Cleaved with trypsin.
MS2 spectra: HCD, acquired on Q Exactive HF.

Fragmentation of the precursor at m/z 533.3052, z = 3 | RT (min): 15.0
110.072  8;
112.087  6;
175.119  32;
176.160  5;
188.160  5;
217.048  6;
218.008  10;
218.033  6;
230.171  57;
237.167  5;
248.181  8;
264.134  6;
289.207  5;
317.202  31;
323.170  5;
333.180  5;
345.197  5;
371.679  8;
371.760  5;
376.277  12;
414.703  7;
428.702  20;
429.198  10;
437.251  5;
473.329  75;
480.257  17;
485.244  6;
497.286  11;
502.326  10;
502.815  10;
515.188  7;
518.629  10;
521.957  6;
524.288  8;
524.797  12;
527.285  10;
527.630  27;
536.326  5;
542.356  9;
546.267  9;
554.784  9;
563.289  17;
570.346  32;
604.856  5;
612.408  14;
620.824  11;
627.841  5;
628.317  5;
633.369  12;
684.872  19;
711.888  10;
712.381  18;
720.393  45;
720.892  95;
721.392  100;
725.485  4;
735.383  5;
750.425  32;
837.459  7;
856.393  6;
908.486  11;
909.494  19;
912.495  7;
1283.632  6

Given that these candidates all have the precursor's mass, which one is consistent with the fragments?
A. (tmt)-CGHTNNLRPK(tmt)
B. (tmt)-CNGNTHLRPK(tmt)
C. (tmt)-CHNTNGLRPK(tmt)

A, namely (tmt)-CGHTNNLRPK(tmt).

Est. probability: 99%
Fragment matches: immonium H = 110.072, immonium R-NH3 = 112.087, tag ion = 230.171, y2++ = 237.167, b3++ = 264.134, b1 = 333.180, b5++ = 371.679, y4++ = 371.760, y1 = 376.277, b6++ = 428.702, y2 = 473.329, b7++ = 485.244, prec-NH3+++ = 527.630, y7++ = 536.326, b8-NH3++ = 554.784, b8++ = 563.289, y8++ = 604.856, y3-NH3 = 612.408, b4 = 628.317, y9++ = 633.369, y4-NH3 = 725.485, b6 = 856.393